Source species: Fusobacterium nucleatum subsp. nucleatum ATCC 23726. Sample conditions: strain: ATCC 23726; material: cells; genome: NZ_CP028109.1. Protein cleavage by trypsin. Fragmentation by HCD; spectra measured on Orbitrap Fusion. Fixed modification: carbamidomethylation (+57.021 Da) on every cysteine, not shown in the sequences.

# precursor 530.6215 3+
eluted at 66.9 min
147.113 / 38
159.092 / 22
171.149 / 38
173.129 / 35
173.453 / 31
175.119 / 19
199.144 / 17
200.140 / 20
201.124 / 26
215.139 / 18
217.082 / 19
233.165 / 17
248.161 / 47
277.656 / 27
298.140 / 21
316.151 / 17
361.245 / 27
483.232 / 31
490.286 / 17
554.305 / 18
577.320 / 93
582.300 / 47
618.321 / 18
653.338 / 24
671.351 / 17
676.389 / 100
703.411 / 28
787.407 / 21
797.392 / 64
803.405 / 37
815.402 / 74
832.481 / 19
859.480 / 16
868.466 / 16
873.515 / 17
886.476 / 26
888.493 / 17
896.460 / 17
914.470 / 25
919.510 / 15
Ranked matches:
  EGGRTVASGVVSEITK	0.99
PTMs: none
Molecular formula: C66H116N20O25
Precursor error: +0.4 ppm
Backbone bonds with an ion: 9 of 15
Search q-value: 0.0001
From protein: Elongation factor Tu (tuf, Q8R603)
Species: Fusobacterium nucleatum
Precursor neutral mass: 1588.843 Da
Stretches of unproven order: E1-A7
Peak annotations: 147.113: y1+, 248.161: y2+, 361.245: y3+, 490.286: y4+, 577.320: y5+, 676.389: y6+, 832.481: y8+, 919.510: y9+, 671.351: b7+, 815.402: b9+, 914.470: b10+, 483.232: b5-H2O+, 582.300: b6-H2O+, 653.338: b7-H2O+, 797.392: b9-H2O+, 896.460: b10-H2O+, 787.407: a9+, 886.476: a10+, 171.149: int(VV-CO), 173.129: int(TV-CO), 199.144: int(VV), 201.124: int(TV), 215.139: int(IT), 217.082: int(SE), 298.140: int(VSE-H2O), 316.151: int(VSE)